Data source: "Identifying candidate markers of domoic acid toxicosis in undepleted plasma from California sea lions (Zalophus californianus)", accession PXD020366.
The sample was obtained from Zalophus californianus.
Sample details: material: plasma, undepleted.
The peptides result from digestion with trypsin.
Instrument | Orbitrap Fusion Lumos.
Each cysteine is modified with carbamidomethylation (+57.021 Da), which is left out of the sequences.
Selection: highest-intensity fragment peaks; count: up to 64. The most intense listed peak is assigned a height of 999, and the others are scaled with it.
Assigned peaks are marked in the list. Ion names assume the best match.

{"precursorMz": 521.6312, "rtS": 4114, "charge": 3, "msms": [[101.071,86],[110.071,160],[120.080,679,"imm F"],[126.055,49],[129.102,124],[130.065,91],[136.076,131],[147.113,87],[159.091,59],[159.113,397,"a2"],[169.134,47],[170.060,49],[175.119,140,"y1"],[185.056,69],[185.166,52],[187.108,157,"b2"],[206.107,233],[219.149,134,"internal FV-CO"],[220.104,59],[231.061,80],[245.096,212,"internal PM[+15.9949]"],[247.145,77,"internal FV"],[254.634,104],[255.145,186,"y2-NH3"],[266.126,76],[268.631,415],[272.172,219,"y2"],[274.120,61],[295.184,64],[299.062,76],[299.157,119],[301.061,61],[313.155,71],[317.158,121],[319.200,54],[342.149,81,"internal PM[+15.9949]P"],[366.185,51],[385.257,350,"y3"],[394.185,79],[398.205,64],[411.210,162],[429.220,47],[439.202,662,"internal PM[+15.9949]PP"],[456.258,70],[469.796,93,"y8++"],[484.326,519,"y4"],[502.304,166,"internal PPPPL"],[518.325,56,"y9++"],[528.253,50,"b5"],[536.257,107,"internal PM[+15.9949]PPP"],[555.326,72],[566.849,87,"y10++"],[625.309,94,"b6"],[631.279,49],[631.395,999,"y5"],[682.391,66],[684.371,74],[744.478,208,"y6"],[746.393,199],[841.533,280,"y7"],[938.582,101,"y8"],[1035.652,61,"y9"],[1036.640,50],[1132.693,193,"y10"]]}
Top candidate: SVPM[+15.9949]PPPPLFVLPR - 98%
Modified residues: oxidation on M4 | Calculated monoisotopic mass: 1561.8691 Da | Precursor error: +1.7 ppm | Matched intensity: 64% | Bonds covered: 11 of 13 | Protein match: Fetuin-B (FETUB, A0A6J2CI66) | Neutral mass: 1561.872 Da | Order taken from the database: S1-V2, P3-M4